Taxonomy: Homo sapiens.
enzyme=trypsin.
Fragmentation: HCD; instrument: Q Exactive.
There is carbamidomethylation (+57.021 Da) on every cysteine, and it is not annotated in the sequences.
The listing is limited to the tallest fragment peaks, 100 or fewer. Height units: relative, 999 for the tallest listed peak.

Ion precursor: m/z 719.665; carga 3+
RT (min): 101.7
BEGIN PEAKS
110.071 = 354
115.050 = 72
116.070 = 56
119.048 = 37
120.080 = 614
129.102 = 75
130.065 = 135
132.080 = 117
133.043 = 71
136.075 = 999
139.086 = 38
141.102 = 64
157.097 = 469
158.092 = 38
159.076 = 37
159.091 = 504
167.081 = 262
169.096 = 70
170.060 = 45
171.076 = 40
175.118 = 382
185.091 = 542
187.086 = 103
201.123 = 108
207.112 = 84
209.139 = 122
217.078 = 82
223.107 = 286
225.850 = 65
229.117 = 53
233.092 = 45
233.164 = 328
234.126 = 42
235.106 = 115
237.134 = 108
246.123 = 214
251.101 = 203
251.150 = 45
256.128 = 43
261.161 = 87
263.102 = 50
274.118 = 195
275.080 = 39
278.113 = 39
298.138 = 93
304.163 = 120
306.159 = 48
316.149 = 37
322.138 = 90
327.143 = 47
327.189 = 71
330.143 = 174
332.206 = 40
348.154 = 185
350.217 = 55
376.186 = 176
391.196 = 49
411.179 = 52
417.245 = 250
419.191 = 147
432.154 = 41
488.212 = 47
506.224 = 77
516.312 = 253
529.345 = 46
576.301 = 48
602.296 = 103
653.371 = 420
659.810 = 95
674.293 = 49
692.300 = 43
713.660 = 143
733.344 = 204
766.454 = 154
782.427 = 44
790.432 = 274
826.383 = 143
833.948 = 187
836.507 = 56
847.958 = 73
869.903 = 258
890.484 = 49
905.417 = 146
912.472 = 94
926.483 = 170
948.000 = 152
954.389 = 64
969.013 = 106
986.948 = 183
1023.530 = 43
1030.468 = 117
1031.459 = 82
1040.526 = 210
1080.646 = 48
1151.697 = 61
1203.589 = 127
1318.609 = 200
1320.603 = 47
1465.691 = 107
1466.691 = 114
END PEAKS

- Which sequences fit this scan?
  PSYASWFDYNCIHVIER
Reliability: 0.99

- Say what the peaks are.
  110.071: imm. H
120.080: imm. F
133.043: imm. C(cam)
136.075: imm. Y
157.097: a2
158.092: y1-NH3
159.076: internal AS
159.091: imm. W
167.081: b2-H2O
175.118: y1
185.091: b2
207.112: internal YA-CO
209.139: internal HV-CO
223.107: internal SY-CO
233.092: internal SY-H2O
235.106: internal YA
237.134: internal HV
246.123: internal SW-CO
251.101: internal SY
251.150: internal IH
263.102: internal FD
274.118: internal SW
275.080: internal NC
278.113: internal YN
304.163: y2
322.138: internal SYA
327.189: y5^2+
330.143: b3-H2O
348.154: b3
350.217: internal IHV
391.196: a4
411.179: internal CIH
417.245: y3
419.191: b4
488.212: b5-H2O
506.224: b5
516.312: y4
602.296: y9^2+
653.371: y5
659.810: y10^2+
674.293: b6-H2O
692.300: b6
713.660: precursor-H2O^3+
733.344: y11^2+
766.454: y6
826.383: y12^2+
869.903: y13^2+
905.417: y14^2+
926.483: y7
954.389: b8
986.948: y15^2+
1030.468: y16^2+
1040.526: y8
1203.589: y9
1318.609: y10
1465.691: y11
1466.691: y11 13C